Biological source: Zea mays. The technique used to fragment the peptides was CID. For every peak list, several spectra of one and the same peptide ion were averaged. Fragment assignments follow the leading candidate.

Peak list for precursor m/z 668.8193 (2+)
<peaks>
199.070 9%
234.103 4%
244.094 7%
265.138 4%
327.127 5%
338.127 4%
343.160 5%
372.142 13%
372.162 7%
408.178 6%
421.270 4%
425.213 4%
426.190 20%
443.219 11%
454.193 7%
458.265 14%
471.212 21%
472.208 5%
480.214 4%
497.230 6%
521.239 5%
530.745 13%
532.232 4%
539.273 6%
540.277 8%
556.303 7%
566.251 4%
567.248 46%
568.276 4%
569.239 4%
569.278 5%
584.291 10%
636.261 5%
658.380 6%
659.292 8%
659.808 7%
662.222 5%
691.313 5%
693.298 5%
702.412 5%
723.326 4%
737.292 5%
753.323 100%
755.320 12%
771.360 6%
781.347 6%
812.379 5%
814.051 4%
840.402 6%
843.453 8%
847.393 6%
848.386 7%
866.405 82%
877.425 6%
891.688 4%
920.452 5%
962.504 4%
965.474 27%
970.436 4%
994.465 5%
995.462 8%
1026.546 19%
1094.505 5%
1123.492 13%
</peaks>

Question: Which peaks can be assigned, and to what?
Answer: 480.214 y4, 567.248 y5, 753.323 y6, 866.405 y7, 965.474 y8, 1094.505 y9, 372.142 b4, 471.212 b5, 584.291 b6, 848.386 y7-H2O, 454.193 b5-NH3, 970.436 b9-H2O, 443.219 a5, 556.303 a6, 659.808 prec-H2O^2, 244.094 internal NE, 343.160 internal NEV, 472.208 b5+i

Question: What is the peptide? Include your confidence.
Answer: AGNEVLWSMSSR
Chance of being right: 0.99

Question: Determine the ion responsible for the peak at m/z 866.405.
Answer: mz=866.405; ion=y7; description=the last 7 residues (LWSMSSR), charge 1+

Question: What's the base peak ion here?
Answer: The peak at m/z 753.323 is the ion y6, which here means the last 6 residues (WSMSSR), charge 1+.